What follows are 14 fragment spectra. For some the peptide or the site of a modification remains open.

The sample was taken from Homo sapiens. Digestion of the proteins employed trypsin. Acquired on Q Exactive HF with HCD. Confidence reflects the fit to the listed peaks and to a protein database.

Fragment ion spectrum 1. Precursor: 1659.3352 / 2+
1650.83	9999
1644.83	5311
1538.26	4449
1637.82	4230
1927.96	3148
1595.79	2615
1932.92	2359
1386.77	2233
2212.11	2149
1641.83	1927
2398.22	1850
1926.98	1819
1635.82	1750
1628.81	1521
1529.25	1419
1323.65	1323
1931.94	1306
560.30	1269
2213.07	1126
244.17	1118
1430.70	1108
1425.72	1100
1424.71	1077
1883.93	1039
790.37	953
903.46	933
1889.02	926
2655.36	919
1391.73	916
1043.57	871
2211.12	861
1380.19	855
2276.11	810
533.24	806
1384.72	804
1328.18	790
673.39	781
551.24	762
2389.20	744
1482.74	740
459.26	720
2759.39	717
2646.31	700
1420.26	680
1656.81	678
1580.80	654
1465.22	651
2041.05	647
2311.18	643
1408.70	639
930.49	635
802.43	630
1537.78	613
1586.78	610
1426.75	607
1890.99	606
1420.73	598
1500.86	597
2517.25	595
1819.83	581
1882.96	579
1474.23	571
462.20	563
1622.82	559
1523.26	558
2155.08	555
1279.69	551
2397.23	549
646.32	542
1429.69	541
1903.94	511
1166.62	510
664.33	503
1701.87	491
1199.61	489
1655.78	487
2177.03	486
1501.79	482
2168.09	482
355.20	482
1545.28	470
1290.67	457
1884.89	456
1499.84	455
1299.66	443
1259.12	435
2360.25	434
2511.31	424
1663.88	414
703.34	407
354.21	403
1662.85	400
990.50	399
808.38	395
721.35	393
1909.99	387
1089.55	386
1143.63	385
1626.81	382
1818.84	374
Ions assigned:
y2: 244.17
y3-H2O: 354.21
y3-NH3: 355.20
y4: 459.26
b5-H2O: 462.20
b6-H2O: 533.24
b6: 551.24
y5: 560.30
b7-H2O: 646.32
b7: 664.33
y6: 673.39
b8-H2O: 703.34
b8: 721.35
b9-H2O: 790.37
y7: 802.43
b9: 808.38
b10-H2O: 903.46
y8: 930.49
b11-H2O: 990.50
y9: 1043.57
b12-H2O: 1089.55
y23-NH3²⁺: 1290.67
y12: 1386.77
b15: 1391.73
y13: 1499.84
y13+i: 1500.86
p-NH3²⁺: 1650.83
b17: 1655.78
b18: 1818.84
y16: 1926.98
b19: 1931.94
y19: 2211.12
y19+i: 2212.11
y21: 2397.23
Peptide matches:
1. SAASYALGSISVGNLPEYLPFVLQEITSQPK with a calcium ion in place of two protons (+37.947 Da) (unlocalised): 90%

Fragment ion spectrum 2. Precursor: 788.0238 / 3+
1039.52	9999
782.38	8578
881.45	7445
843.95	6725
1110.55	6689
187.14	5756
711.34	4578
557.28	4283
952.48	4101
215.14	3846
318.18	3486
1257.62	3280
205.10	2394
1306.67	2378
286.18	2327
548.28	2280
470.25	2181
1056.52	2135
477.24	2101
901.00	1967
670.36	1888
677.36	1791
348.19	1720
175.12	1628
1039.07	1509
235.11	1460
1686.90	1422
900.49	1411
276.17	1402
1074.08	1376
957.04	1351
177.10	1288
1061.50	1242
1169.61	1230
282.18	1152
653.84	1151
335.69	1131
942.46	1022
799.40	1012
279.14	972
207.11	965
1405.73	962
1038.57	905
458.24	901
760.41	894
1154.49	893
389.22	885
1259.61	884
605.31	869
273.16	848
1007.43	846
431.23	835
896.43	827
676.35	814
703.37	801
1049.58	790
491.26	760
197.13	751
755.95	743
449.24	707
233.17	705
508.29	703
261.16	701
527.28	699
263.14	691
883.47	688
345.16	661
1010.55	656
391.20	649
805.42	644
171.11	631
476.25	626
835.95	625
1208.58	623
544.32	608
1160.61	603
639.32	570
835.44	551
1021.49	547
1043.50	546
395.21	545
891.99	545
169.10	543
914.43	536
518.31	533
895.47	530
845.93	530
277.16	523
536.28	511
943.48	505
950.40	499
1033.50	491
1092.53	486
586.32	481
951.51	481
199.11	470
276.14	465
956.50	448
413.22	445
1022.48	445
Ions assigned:
y1: 175.12
b2: 197.13
y3²⁺: 207.11
y2: 276.17
y5²⁺: 279.14
y6²⁺: 335.69
y7-H2O²⁺: 391.20
y3: 413.22
y4: 470.25
y5: 557.28
y6: 670.36
y7-NH3: 782.38
y7: 799.40
b9-H2O: 896.43
b9: 914.43
y8: 950.40
y9: 1007.43
a10: 1033.50
b10: 1061.50
y10: 1154.49
b11: 1208.58
Peptide matches:
1. VPAPVTM(ox)DSFFFGC(triox)ELSGHTR: 90%
Chemical formula: C103H152N26O34S2 | Matched intensity: 21% | Bond coverage: 13 of 20 | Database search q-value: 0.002 | Order taken from the database: V1-P2, A3-S9

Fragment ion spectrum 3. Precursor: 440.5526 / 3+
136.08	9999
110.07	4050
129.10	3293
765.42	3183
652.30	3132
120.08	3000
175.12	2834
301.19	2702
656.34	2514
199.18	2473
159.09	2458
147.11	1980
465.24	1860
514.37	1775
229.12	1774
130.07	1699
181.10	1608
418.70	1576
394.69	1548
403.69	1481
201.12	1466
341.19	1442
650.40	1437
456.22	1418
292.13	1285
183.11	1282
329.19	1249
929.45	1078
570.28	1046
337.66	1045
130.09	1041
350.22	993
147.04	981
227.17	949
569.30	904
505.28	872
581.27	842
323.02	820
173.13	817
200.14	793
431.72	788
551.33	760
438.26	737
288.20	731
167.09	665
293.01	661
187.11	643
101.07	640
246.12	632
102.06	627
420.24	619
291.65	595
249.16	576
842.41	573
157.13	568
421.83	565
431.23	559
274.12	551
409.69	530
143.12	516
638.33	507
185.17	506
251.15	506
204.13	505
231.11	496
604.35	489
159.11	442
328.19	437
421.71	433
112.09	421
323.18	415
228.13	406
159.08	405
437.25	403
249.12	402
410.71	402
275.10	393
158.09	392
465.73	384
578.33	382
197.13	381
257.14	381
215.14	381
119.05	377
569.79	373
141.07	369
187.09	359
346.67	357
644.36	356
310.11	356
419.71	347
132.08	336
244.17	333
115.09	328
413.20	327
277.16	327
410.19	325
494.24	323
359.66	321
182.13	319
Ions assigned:
immonium Q: 101.07
immonium H: 110.07
y1-H2O: 129.10
y1-NH3: 130.09
immonium Y: 136.08
y1: 147.11
immonium W: 159.09
b2-H2O: 274.12
b2-NH3: 275.10
b2: 292.13
y2-H2O: 323.18
y2: 341.19
y6-NH3²⁺: 413.20
y6²⁺: 421.71
y3: 456.22
y4: 569.30
y9-H2O²⁺: 569.79
y9-NH3²⁺: 570.28
y5-H2O: 638.33
y5: 656.34
y6: 842.41
y7: 929.45
Peptide matches:
1. YQVSWSLDH(cam)K: 75%

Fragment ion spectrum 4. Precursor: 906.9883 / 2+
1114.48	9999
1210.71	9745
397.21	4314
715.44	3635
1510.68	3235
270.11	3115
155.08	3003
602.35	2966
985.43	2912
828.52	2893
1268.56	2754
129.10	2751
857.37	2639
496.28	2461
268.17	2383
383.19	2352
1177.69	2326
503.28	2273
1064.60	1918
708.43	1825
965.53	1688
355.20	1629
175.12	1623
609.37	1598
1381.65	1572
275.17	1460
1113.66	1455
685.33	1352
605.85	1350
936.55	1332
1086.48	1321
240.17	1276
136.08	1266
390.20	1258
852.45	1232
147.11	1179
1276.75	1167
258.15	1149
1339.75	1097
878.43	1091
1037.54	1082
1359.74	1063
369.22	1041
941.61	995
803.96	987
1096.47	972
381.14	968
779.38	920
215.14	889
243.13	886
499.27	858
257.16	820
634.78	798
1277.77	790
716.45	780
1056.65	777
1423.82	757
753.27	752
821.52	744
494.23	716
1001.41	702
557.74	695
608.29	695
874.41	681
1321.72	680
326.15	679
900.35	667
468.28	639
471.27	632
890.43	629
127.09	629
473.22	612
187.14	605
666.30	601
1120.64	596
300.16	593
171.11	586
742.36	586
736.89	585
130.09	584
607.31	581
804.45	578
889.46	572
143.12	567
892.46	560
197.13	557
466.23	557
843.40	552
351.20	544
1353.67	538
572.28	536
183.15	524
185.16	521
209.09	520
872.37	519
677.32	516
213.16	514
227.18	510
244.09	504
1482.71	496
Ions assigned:
y1-H2O: 129.10
y1-NH3: 130.09
immonium Y: 136.08
y1: 147.11
b5-CH4SO: 326.15
b6-CH4SO: 473.22
b7-CH4SO: 572.28
y6: 852.45
y7: 965.53
y8: 1064.60
y9: 1177.69
y10: 1276.75
y11: 1423.82
Peptide matches:
1. GM(ox)GGAFVLVLYDE(cam)IKK: 10%
2. GM(ox)GGAFVLVLYDE(cam)LKK: 10%
3. GM(ox)GGAFVLVLYDEIK(cam)K: 5%
4. GM(ox)GGAFVLVLYD(cam)EIKK: 5%

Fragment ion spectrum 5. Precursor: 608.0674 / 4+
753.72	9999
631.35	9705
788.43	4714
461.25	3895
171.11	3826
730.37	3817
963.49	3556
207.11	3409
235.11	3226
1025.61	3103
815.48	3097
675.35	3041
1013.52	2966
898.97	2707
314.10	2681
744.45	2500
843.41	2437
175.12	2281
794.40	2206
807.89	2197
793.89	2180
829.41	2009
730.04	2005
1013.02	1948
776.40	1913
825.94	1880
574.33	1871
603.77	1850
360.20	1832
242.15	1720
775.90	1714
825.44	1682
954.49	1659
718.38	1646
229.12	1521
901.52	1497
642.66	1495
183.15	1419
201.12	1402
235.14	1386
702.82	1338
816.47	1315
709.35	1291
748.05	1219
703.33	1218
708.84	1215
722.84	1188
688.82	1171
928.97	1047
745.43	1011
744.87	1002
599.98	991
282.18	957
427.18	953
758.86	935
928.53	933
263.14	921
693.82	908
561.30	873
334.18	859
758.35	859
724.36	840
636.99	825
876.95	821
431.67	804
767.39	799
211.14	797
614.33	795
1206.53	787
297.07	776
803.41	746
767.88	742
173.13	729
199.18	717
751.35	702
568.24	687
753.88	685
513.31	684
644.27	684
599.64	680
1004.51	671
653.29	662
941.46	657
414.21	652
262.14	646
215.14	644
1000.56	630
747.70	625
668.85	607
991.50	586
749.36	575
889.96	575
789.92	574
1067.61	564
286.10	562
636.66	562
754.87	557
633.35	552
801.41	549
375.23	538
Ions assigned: -
Peptide matches: no peptide assigned

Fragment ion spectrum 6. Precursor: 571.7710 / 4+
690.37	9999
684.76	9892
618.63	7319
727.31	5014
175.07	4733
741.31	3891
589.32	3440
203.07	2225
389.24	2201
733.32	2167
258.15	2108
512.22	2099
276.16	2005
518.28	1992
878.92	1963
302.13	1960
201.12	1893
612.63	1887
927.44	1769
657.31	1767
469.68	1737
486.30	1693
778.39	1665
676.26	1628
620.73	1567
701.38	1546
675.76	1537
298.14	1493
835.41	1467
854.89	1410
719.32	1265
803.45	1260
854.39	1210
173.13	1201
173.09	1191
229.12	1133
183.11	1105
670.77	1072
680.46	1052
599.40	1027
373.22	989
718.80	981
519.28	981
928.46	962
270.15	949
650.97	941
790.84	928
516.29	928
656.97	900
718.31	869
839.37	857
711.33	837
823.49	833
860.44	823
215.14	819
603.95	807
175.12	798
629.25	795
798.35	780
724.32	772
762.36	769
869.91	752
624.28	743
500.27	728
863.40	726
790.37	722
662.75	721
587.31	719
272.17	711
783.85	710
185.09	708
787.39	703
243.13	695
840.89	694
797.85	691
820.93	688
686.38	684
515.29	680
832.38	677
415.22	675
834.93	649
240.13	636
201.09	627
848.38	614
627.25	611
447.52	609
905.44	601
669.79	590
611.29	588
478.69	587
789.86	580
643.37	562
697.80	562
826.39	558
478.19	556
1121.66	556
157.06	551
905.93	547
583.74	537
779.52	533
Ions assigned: -
Peptide matches: no confident match

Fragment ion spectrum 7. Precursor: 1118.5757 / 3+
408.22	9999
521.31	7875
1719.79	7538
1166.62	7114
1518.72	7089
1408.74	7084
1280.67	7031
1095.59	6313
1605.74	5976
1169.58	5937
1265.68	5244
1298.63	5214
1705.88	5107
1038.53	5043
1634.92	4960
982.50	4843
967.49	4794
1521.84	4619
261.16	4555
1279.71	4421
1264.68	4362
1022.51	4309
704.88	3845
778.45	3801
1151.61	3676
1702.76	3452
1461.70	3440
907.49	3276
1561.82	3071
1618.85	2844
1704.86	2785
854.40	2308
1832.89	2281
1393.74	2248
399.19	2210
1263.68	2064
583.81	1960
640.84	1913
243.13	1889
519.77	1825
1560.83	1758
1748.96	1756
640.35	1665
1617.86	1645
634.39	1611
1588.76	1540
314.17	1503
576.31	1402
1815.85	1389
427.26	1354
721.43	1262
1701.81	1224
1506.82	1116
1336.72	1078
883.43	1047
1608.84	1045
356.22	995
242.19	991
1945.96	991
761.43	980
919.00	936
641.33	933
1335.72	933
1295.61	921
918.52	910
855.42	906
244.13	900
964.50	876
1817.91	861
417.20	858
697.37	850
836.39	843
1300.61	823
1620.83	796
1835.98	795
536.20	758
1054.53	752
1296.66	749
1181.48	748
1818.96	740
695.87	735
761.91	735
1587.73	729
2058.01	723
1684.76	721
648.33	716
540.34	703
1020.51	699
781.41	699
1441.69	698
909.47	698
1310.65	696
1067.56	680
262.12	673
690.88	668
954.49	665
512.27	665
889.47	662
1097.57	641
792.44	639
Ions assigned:
LE internal: 243.13
y2-NH3: 244.13
y2: 261.16
FN internal: 262.12
ALE internal: 314.17
LEL internal: 356.22
y3: 408.22
IALE internal: 427.26
y4: 521.31
b12²⁺: 583.81
y5: 634.39
b13²⁺: 640.35
b14-H2O²⁺: 695.87
b14²⁺: 704.88
y6: 721.43
b15²⁺: 761.43
y7: 778.45
b9: 883.43
y8-H2O: 889.47
y8: 907.49
b10: 982.50
y9: 1022.51
b11: 1095.59
b12: 1166.62
y10: 1169.58
b13: 1279.71
y11: 1298.63
b14: 1408.74
y12: 1461.70
y13: 1518.72
b15: 1521.84
y14-H2O: 1587.73
y14: 1605.74
b16: 1634.92
y15-NH3: 1702.76
y15: 1719.79
b17: 1748.96
y16-NH3: 1815.85
b18-NH3: 1818.96
y16: 1832.89
b18: 1835.98
y17: 1945.96
Peptide matches:
1. KPPTFGD(-h2o)ASVIALELLNSGYEFDEGSIIFNK: 40%
2. KPPT(-h2o)FGDASVIALELLNSGYEFDEGSIIFNK: 30%
3. KPPTFGDAS(-h2o)VIALELLNSGYEFDEGSIIFNK: 20%

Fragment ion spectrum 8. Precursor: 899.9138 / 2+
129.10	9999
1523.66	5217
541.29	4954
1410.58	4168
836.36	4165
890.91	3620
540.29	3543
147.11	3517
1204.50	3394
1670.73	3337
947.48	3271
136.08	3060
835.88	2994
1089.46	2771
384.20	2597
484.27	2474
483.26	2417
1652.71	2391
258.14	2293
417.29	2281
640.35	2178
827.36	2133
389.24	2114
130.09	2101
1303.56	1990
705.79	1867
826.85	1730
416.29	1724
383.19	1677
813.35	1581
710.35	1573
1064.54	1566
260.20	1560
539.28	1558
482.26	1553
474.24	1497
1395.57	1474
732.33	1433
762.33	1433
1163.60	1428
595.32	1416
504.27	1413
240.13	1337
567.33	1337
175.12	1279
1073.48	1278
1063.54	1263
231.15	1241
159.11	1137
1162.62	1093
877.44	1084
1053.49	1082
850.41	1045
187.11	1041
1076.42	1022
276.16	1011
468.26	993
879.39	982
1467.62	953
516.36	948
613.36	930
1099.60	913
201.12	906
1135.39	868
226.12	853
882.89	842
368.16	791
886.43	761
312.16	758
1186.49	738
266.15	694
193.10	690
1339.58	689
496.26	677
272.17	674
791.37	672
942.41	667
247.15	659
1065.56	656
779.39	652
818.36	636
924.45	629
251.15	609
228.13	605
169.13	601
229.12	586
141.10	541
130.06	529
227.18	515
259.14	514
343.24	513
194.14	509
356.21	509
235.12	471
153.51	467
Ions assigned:
y1-H2O: 129.10
y1-NH3: 130.09
immonium Y: 136.08
y1: 147.11
y2-H2O: 258.14
b2-NH3: 259.14
y2: 276.16
FGY internal: 368.16
y3: 389.24
a4: 468.26
b4: 496.26
y4: 504.27
a5: 567.33
b5: 595.32
b12²⁺: 705.79
b6: 710.35
b13²⁺: 762.33
y7: 813.35
b14²⁺: 826.85
y14-NH3²⁺: 827.36
y14²⁺: 835.88
p-H2O²⁺: 890.91
y8: 942.41
b9: 1073.48
y9: 1089.46
y10-H2O: 1186.49
y10: 1204.50
y11: 1303.56
b12: 1410.58
b13: 1523.66
b14: 1652.71
y14: 1670.73
Peptide matches:
1. KFGYVDFESAEDLEK and a sodium ion in place of a proton (+21.982 Da), position not fixed by the fragments: 90%

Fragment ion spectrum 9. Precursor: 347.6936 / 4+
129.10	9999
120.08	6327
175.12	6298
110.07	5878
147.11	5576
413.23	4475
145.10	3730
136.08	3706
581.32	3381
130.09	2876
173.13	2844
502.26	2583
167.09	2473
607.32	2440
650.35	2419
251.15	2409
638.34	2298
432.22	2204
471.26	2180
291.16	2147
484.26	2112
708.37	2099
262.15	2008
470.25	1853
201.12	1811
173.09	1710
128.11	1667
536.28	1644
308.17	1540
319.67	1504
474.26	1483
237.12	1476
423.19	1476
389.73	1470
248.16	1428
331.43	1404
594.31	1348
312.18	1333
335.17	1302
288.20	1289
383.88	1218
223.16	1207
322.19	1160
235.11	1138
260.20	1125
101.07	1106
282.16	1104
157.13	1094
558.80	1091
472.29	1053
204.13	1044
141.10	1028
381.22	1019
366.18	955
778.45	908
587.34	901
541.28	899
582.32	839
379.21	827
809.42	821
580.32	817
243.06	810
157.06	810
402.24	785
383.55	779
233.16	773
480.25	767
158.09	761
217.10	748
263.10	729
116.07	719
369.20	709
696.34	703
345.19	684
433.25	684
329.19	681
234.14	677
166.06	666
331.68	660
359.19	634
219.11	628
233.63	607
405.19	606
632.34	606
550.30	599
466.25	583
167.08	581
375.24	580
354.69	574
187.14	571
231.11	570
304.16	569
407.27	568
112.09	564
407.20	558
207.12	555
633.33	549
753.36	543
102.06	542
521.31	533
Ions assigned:
immonium H: 110.07
immonium R-NH3: 112.09
y1-NH3: 158.09
a2: 173.13
y1: 175.12
b2: 201.12
y3²⁺: 207.12
y4-H2O²⁺: 233.63
y5-H2O²⁺: 282.16
y5²⁺: 291.16
y2: 312.18
y8³⁺: 335.17
AIH(cam) internal: 379.21
PATH internal: 407.20
y3: 413.23
y4-H2O: 466.25
y4: 484.26
y8²⁺: 502.26
IH(cam)ID internal: 536.28
y9²⁺: 558.80
y10²⁺: 594.31
b11²⁺: 607.32
y6: 696.34
y7: 809.42
Peptide matches:
1. VTAIH(cam)IDPATHR: 65%

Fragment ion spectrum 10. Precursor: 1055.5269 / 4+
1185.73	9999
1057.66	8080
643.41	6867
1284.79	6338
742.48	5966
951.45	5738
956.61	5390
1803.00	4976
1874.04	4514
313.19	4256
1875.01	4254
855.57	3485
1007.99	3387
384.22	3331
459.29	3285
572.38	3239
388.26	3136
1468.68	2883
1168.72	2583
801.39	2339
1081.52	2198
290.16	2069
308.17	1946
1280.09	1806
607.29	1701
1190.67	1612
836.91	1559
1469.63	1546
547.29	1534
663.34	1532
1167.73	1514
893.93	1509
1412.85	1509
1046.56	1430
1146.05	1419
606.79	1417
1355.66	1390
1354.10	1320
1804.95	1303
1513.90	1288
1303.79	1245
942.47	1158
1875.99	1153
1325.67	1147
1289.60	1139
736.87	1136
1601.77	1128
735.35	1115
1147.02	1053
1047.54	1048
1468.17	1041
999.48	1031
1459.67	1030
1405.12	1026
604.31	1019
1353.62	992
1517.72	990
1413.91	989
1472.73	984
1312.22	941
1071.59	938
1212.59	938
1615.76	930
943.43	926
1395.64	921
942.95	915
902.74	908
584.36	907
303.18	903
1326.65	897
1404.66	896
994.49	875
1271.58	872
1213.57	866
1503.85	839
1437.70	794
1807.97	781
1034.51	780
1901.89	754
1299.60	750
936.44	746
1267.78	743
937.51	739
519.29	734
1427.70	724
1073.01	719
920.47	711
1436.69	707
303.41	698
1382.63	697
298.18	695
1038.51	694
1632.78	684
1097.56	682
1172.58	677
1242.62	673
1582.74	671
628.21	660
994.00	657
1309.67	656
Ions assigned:
b3: 313.19
b4: 384.22
y4: 388.26
y5: 459.29
a5: 519.29
b5: 547.29
y6: 572.38
y12-H2O²⁺: 584.36
b6: 604.31
b11²⁺: 606.79
b11²⁺+i: 607.29
y7: 643.41
b12²⁺: 663.34
b7: 735.35
b13²⁺: 736.87
y8: 742.48
b14²⁺: 801.39
b15²⁺: 836.91
y9: 855.57
b16²⁺: 893.93
b24³⁺: 902.74
b9-H2O: 942.47
b17-NH3²⁺: 942.95
b17²⁺: 951.45
y10: 956.61
b18-NH3²⁺: 999.48
b18²⁺: 1007.99
y11: 1057.66
b19-NH3²⁺: 1073.01
b19²⁺: 1081.52
b10: 1097.56
b20²⁺: 1146.05
y12-NH3: 1168.72
y12: 1185.73
b11: 1212.59
y13-NH3: 1267.78
b23-NH3²⁺: 1271.58
b23²⁺: 1280.09
y13: 1284.79
y25²⁺: 1309.67
b12: 1325.67
b24²⁺: 1353.62
b25-NH3²⁺: 1395.64
y14: 1412.85
b26²⁺: 1468.17
b26²⁺+i: 1468.68
b13: 1472.73
y15: 1513.90
b27²⁺: 1517.72
b14: 1601.77
b17: 1901.89
Peptide matches:
1. AIQAYGMKPHDIFEANDLFENGN(-nh3)M(ox)TQVQTTLVALAGLAK: 35%
2. AIQAYGMKPHDIFEANDLFEN(-nh3)GNM(ox)TQVQTTLVALAGLAK: 35%

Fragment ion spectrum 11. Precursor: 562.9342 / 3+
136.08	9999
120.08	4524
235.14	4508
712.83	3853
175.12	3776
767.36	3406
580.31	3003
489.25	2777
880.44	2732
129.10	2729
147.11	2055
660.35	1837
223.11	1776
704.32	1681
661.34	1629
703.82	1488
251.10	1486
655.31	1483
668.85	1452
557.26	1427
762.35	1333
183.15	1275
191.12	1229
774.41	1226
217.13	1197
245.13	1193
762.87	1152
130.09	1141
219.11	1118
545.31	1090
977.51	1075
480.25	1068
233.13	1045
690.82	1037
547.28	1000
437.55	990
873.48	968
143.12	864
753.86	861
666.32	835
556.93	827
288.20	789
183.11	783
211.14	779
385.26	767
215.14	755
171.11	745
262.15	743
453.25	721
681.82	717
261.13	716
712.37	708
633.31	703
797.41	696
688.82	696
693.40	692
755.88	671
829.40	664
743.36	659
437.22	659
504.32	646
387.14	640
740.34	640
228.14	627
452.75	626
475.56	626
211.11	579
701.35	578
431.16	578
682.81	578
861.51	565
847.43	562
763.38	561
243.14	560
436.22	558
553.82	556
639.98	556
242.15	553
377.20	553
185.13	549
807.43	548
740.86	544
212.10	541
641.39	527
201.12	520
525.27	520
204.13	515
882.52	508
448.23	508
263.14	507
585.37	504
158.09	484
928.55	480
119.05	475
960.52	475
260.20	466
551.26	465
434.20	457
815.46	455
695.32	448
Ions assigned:
immonium Y: 136.08
y1-NH3: 158.09
y1: 175.12
a2: 235.14
b2-H2O: 245.13
b2: 263.14
y2: 288.20
y3: 385.26
y12³⁺: 475.56
p-H2O³⁺: 556.93
p-NH3³⁺: 557.26
y5: 585.37
y11²⁺: 655.31
y12-H2O²⁺: 703.82
y12-NH3²⁺: 704.32
y12²⁺: 712.83
y13²⁺: 762.35
y7: 861.51
Peptide matches:
1. YVDSEGHLYTVPIR with a calcium ion in place of two protons (+37.947 Da) (unlocalised): 90%

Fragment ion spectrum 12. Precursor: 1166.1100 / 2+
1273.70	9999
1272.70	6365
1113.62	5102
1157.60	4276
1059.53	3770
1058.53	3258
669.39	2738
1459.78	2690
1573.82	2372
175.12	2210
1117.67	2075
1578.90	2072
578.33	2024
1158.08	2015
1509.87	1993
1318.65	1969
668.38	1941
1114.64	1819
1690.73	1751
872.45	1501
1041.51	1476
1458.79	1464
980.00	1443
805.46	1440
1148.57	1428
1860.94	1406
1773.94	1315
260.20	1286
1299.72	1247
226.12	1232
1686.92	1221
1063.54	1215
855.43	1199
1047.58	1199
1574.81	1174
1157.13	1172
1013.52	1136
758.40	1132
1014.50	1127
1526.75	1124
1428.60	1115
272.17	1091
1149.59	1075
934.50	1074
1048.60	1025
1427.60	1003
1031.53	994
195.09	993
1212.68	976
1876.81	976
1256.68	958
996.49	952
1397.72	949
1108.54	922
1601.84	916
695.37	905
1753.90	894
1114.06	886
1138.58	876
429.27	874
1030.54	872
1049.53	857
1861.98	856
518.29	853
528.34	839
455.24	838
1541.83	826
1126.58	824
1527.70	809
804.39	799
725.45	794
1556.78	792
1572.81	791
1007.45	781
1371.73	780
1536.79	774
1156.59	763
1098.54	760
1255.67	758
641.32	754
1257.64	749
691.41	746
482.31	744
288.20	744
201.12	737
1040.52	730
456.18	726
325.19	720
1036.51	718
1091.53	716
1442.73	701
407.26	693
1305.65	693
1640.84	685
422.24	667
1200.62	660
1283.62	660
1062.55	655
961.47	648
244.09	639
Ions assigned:
y2: 260.20
b3-NH3: 325.19
y3: 407.26
y5: 578.33
y6: 691.41
b7: 758.40
y7: 805.46
b8-NH3: 855.43
b8: 872.45
y8: 934.50
y9-NH3: 1030.54
y9-NH3+i: 1031.53
b18²⁺: 1036.51
b9-H2O: 1040.52
b9-NH3: 1041.51
y9: 1047.58
b9: 1058.53
b9+i: 1059.53
b10-NH3: 1138.58
p-NH3²⁺: 1157.60
y11-H2O: 1255.67
y11-H2O+i: 1256.68
y11: 1273.70
b12: 1397.72
y12-NH3: 1442.73
y12: 1459.78
b13: 1526.75
y13-NH3: 1556.78
y13: 1573.82
b15: 1753.90
y15: 1773.94
y16: 1860.94
Peptide matches:
1. KVNESSLNWPQ(deam)LENIGNFIK: 95%
Chemical formula: C105H163N27O33 | Matched intensity: 39% | Bond coverage: 12 of 19 | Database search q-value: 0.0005 | Order taken from the database: K1-E4, S6-L7, P10-Q11, G16-N17, I19-K20

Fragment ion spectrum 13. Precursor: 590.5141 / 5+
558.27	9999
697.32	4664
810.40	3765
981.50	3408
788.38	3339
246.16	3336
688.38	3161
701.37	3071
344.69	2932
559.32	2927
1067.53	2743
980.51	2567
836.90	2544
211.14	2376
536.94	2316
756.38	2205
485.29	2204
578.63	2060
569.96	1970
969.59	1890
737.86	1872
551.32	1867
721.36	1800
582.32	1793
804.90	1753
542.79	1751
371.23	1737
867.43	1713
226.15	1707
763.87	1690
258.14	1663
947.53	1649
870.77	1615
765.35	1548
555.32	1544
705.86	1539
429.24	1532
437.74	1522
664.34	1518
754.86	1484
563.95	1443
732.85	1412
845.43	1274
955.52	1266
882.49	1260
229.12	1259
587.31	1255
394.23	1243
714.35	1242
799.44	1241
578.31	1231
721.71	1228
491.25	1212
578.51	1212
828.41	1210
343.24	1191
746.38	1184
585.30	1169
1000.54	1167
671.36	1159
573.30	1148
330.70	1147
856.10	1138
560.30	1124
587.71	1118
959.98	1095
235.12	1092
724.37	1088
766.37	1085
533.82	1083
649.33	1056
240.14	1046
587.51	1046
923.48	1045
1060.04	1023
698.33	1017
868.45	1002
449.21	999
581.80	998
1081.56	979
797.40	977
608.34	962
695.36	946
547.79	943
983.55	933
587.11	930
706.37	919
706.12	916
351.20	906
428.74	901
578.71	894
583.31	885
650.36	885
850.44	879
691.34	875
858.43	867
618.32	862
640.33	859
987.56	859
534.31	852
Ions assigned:
b2: 226.15
y2-NH3: 258.14
b6²⁺: 344.69
y6²⁺: 351.20
b7²⁺: 394.23
b8-H2O²⁺: 428.74
b8-NH3²⁺: 429.24
b8²⁺: 437.74
PDHV internal: 449.21
b9-H2O²⁺: 485.29
y4: 491.25
b5: 551.32
y15³⁺: 578.63
p-NH3⁵⁺: 587.11
y5-NH3: 587.31
b11²⁺: 608.34
PDHVSI internal: 649.33
b6-NH3: 671.36
b6: 688.38
y6: 701.37
y13²⁺: 754.86
b14²⁺: 797.40
y14-NH3²⁺: 810.40
y15-H2O²⁺: 858.43
y15²⁺: 867.43
y23³⁺: 870.77
y17²⁺: 981.50
b9: 987.56
y9: 1000.54
y19²⁺: 1081.56
Peptide matches:
1. KPLPDHVSIVEPKDEILPTTPISEQK + a potassium ion in place of a proton (+37.956 Da) (site open): 90%

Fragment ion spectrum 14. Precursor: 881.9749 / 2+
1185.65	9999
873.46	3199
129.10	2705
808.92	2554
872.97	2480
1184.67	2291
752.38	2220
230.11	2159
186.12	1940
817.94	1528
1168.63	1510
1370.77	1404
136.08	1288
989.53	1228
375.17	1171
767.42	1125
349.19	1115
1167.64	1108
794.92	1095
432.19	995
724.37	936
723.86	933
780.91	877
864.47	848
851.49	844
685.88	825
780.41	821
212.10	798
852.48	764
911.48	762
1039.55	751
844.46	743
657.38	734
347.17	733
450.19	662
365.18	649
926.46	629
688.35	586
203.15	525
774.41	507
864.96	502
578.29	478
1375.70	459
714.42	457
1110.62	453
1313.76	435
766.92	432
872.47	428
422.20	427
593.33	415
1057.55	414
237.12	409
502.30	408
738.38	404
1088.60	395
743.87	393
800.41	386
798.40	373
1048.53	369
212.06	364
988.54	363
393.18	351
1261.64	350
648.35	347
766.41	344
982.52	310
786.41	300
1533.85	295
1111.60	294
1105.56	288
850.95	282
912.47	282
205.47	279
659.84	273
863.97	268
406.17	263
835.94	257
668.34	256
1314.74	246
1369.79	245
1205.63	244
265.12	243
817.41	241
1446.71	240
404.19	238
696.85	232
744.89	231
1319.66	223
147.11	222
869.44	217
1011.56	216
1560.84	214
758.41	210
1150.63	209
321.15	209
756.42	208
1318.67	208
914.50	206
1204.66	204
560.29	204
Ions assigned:
y1-H2O: 129.10
immonium Y: 136.08
y1: 147.11
GK internal: 186.12
b3-H2O: 212.10
b3: 230.11
TY-CO internal: 237.12
TY internal: 265.12
YGK internal: 349.19
a4: 365.18
b4-H2O: 375.17
b4: 393.18
a5: 422.20
b5-H2O: 432.19
b5: 450.19
y4: 502.30
b6-H2O: 560.29
b6: 578.29
y10²⁺: 593.33
y11²⁺: 657.38
y12²⁺: 685.88
b13²⁺: 688.35
b14-NH3²⁺: 743.87
b14²⁺: 752.38
b8-H2O: 756.42
y13²⁺: 767.42
b8: 774.41
b15-NH3²⁺: 800.41
b15²⁺: 808.92
y14²⁺: 817.94
y15-H2O²⁺: 844.46
y7: 852.48
p-H2O²⁺: 872.97
p-NH3²⁺: 873.46
b9: 911.48
y8: 989.53
y9: 1088.60
b10: 1105.56
y10-NH3: 1168.63
y10: 1185.65
b12: 1261.64
y11: 1313.76
y12: 1370.77
b13: 1375.70
y13: 1533.85
Peptide matches:
1. GATYGKPVHH(cam)GVNQLK: 60%